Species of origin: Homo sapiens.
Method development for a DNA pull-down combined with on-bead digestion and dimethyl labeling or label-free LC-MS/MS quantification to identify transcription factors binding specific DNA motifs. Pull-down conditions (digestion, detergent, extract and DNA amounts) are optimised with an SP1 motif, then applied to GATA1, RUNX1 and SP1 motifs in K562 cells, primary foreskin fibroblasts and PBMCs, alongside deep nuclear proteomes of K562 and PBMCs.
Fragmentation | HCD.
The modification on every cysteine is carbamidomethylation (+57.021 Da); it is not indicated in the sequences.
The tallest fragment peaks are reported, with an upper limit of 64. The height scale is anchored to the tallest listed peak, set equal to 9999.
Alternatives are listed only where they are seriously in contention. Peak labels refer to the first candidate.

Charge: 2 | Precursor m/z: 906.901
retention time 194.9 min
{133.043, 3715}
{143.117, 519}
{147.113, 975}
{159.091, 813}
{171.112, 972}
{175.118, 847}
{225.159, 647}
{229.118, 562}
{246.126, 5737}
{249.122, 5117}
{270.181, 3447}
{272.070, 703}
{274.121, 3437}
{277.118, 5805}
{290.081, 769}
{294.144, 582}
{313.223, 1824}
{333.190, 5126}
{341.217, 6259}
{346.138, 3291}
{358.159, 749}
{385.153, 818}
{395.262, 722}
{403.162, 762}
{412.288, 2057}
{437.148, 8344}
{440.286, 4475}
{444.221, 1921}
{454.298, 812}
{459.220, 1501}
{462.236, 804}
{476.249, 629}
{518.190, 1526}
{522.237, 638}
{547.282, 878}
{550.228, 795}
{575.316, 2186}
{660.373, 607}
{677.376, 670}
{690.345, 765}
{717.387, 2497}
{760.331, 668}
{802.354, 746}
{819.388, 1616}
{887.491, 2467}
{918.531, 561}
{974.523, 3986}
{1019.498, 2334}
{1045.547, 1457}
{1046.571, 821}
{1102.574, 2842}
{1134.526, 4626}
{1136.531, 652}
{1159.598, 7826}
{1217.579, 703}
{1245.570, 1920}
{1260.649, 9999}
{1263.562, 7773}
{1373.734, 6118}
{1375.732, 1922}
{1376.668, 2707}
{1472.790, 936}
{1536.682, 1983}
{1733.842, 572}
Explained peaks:
133.043	Imm-C(cam)
147.113	y1
159.091	Imm-W
249.122	a2
277.118	b2
333.190	y2
358.159	int IED
385.153	int ECI-H2O
403.162	int ECI
437.148	b3
444.221	y3-H2O
462.236	y3
518.190	int CIED
522.237	a4
550.228	b4
575.316	y4
690.345	y5
760.331	y12-NH3++
802.354	y6-NH3
819.388	y6
1019.498	y8
1134.526	y9
1245.570	y10-H2O
1263.562	y10
1376.668	y11
1536.682	y12
Possible peptides:
  FECIEDLSEDLEWK, confident, 99%
Modified residues: only the fixed ones | Molecular formula: C80H117N17O29S | Theoretical neutral mass: 1811.7924 Da | Intensity explained: 43% | Bond coverage: 11 of 13 | Measured neutral mass: 1811.787 Da | Order taken from the database: F1-E2, L7-S8